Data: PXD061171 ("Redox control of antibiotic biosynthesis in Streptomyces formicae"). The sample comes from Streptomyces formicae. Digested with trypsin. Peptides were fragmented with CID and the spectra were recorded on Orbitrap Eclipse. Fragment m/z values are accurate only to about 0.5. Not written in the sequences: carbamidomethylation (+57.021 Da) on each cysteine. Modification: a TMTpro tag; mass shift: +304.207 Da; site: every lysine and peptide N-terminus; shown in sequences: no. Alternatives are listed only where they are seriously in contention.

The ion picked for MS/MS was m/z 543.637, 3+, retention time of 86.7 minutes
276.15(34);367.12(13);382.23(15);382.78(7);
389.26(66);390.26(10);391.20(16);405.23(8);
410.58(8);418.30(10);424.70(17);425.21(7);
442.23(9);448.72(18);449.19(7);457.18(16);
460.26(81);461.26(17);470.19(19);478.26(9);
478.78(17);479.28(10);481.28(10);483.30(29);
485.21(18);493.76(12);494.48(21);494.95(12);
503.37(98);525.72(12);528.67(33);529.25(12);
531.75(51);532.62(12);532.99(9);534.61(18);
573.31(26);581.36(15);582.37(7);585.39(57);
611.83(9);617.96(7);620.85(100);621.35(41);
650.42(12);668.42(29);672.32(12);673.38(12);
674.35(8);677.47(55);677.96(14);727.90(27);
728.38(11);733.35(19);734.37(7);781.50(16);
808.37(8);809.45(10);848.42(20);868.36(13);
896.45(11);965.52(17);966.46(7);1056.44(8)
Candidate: IYSLDCLALTR - 99%
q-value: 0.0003
Organism: Streptomyces formicae
Order not fixed by the main ion series: none
Marked peaks:
- y2, 276.15
- y6 2+, 367.12
- y3, 389.26
- b1, 418.30
- y7 2+, 424.70
- y4-H2O, 442.23
- b5 2+, 448.72
- y4, 460.26
- y4 iso1, 461.26
- y8 2+, 481.28
- b6 2+, 528.67
- y5, 573.31
- b2, 581.36
- b2 iso1, 582.37
- b7 2+, 585.39
- b8-H2O 2+, 611.83
- b8 2+, 620.85
- b3-H2O, 650.42
- b3, 668.42
- b9 2+, 677.47
- b10 2+, 727.90
- y6, 733.35
- y6 iso1, 734.37
- b4, 781.50
- y7, 848.42
- b5, 896.45
- b6, 1056.44